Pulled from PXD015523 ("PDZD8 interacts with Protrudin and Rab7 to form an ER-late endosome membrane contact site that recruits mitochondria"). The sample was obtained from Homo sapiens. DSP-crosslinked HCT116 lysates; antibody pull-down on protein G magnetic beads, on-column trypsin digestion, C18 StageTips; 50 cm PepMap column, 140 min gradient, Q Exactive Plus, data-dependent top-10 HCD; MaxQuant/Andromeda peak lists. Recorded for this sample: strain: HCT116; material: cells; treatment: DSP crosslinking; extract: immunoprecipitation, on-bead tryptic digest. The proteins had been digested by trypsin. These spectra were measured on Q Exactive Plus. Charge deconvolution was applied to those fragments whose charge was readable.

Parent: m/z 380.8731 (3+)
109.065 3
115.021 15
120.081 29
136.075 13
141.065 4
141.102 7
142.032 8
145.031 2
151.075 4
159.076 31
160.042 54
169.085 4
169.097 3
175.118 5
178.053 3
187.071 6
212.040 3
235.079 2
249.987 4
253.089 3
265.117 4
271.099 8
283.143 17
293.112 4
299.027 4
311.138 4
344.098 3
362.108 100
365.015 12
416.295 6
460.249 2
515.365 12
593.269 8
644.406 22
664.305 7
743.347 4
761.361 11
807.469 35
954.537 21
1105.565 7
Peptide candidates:
* DAFYEVLKR	99%
Monoisotopic mass: 1139.5975 Da
Explained intensity: 36%
Backbone bonds with an ion: 6 of 8
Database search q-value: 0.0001
Source protein: Protein FAM83G (FAM83G, A6ND36)
Residues: 44-52
Taxon: Homo sapiens
Measured neutral mass: 1139.597 Da
Peaks accounted for: 807.469: y6; 159.076: a2; 120.081: imm. F; 644.406: y5; 954.537: y7; 136.075: imm. Y; 515.365: y4; 187.071: b2; 416.295: y3; 175.118: y1